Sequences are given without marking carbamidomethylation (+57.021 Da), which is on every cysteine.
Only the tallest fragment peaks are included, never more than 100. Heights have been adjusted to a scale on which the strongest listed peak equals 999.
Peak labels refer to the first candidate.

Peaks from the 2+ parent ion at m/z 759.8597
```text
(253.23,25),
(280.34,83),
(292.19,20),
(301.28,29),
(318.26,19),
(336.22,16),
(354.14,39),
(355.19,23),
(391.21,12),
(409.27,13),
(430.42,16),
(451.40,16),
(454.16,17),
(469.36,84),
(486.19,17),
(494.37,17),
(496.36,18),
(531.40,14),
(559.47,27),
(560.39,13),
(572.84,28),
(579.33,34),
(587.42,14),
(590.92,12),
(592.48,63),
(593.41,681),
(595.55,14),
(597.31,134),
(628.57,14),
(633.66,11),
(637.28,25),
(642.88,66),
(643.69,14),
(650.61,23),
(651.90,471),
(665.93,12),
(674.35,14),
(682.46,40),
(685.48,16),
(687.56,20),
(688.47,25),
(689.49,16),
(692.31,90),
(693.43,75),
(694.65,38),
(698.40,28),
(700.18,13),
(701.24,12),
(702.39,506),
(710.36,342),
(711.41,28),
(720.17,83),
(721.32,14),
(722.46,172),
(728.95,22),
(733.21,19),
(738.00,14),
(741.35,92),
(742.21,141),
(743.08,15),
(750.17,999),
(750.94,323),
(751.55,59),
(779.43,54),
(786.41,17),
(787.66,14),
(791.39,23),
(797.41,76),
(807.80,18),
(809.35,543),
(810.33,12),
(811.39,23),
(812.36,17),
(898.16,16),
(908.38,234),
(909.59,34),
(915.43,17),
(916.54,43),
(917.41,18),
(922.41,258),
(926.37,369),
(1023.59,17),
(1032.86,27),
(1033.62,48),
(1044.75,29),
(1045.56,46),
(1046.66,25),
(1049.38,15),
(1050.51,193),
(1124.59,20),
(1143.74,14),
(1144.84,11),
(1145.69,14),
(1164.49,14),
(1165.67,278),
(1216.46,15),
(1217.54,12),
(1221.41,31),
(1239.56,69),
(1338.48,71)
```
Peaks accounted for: 280.34: y2, 354.14: b3, 469.36: b4, 579.33: b5-H2O, 593.41: y5, 597.31: b5, 642.88: y11-H2O++, 651.90: y11++, 682.46: a6, 692.31: b6-H2O, 702.39: y12++, 710.36: b6, 711.41: b6 iso1, 722.46: y6, 779.43: b7-H2O, 791.39: y7-H2O, 797.41: b7, 809.35: y7, 810.33: y7 iso1, 908.38: b8-H2O, 922.41: y8, 926.37: b8, 1033.62: y9-NH3, 1050.51: y9, 1165.67: y10, 1239.56: b11
Proposed peptides:
1) DTHDQLSEPSEVR[+6.0201] (confidence 99%)
Elemental formula: C55[13C]6H97N19O26
Calculated monoisotopic mass: 1517.7053 Da
Precursor mass error: -0.3 ppm
Explained intensity: 61%
Cleavages seen: 9 of 12
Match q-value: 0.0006
Neutral mass: 1517.705 Da

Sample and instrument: Derived from Mus musculus. The sample: strain: TtT/GF; material: cultured cells; silac mix: vehicle (light) and SB431542 TGFβ receptor I inhibitor (heavy); fraction: fraction 2. Peptides were generated by digestion with trypsin. Mass spectrometer used: LTQ Orbitrap. Fragment tolerance: 0.5 m/z.